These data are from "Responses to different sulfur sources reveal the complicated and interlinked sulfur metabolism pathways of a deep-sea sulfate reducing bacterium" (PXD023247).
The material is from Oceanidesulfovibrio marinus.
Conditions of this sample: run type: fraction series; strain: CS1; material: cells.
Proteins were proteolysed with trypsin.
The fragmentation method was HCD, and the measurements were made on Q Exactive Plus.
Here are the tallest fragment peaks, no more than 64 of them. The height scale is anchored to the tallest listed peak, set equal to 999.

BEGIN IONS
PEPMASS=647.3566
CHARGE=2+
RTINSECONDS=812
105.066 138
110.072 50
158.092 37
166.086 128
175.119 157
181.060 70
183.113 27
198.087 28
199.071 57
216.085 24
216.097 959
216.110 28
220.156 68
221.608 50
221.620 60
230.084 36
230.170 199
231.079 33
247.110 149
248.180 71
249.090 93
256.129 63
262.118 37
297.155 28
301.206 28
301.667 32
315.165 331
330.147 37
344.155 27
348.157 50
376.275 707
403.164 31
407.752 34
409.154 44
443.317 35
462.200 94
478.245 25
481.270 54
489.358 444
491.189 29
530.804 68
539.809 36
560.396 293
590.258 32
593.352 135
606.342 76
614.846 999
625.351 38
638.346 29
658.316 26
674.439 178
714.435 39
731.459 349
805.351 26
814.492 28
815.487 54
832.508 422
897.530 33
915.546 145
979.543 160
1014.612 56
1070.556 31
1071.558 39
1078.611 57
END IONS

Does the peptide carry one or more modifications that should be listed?
Yes. To report: oxidation on M4 and a TMT 6/10/11-plex tag on K10.

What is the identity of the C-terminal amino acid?
Lysine (K).

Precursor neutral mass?
With 1.00728 as the proton mass, (m/z − 1.00728) × 2 = 1292.699 Da.

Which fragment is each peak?
376.28	y1 +K[TMT6plex]
489.36	y2 +I
560.40	y3 +A
674.44	y4 +N
731.46	y5 +G
832.51	y6 +T
979.54	y7 +M[Oxidation]
1078.61	y8 +V
539.81	y8²⁺
216.10	b2 +SQ
315.17	b3 +V
462.20	b4 +M[Oxidation]
805.35	b8
714.44	y5-NH3
814.49	y6-H2O
815.49	y6-NH3
407.75	y6-H2O²⁺
915.55	y7-CH4SO
481.27	y7-H2O²⁺
1014.61	y8-CH4SO
530.80	y8-H2O²⁺
198.09	b2-H2O
199.07	b2-NH3
297.16	b3-H2O
638.35	parent-H2O²⁺
231.08	int. M[Oxidation]T-H2O
247.11	int. VM[Oxidation]
249.09	int. M[Oxidation]T
330.15	int. VM[Oxidation]T-H2O
344.16	int. TGNA
348.16	int. VM[Oxidation]T
230.17	intact tag

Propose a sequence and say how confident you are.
{"SQVM[Oxidation]TGNAIK[TMT6plex]": "99%"}

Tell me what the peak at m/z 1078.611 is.
What appears at m/z 1078.611 is y8, namely the last 8 residues (VMTGNAIK), charge 1+.

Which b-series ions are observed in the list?
b2, b3, b4 and b8.